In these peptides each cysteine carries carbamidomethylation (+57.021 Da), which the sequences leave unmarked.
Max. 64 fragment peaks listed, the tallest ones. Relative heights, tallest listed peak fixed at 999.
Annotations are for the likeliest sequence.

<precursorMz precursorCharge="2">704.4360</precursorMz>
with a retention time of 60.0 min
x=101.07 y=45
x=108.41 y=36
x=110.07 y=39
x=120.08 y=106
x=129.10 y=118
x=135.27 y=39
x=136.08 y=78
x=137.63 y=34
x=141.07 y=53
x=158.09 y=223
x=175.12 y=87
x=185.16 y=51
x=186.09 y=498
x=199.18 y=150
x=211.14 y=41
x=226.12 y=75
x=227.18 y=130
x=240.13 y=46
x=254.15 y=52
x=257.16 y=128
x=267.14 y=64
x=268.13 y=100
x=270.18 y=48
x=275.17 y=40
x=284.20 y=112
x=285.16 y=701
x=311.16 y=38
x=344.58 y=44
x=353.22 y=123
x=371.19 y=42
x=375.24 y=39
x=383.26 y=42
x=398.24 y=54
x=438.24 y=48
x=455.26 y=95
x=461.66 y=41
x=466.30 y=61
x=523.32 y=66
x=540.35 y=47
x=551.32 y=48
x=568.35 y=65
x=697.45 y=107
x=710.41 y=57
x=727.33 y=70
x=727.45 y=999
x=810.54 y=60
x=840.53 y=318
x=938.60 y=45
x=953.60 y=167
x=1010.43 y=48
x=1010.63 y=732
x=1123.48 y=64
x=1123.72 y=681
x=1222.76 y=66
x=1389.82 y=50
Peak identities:
* 175.12 = y1+ +R
* 375.24 = y3+ +LS
* 727.45 = y7+
* 840.53 = y8+ +I
* 1010.63 = y10+ +GL
* 1123.72 = y11+ +L
* 186.09 = b2+ +NA
* 285.16 = b3+ +V
* 398.24 = b4+ +L
* 455.26 = b5+ +G
* 568.35 = b6+ +L
* 267.14 = b3-H2O+
* 268.13 = b3-NH3+
* 438.24 = b5-NH3+
* 551.32 = b6-NH3+
* 158.09 = a2+
* 257.16 = a3+
* 540.35 = a6+
* 199.18 = internal-LI-CO
* 211.14 = internal-IP
* 227.18 = internal-LI
* 240.13 = internal-PAA
* 270.18 = internal-VLG
* 284.20 = internal-AVL
* 353.22 = internal-IPAA
* 383.26 = internal-VLGL
* 466.30 = internal-PAAIL
Assignment: NAVLGLIPAAILSR
Match confidence: almost certain
Competing matches: none found
Modified residues: none
Mass error: -2.5 ppm
Matched intensity: 77%
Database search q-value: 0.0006
Source protein: UDP-N-acetylglucosamine 1-carboxyvinyltransferase (murA, E6MIQ0)
Location: 23-36
Precursor neutral mass: 1406.857 Da
Stretches of unproven order: N1-A2, P8-I11, L12-S13

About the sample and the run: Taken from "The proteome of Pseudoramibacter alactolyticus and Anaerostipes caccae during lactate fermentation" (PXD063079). The study covers Anaerostipes caccae and Pseudoramibacter alactolyticus. Experimental condition: material: cells; time: mid-exponential phase. The digesting enzyme was trypsin. Mass spectrometer Q Exactive, fragmentation HCD.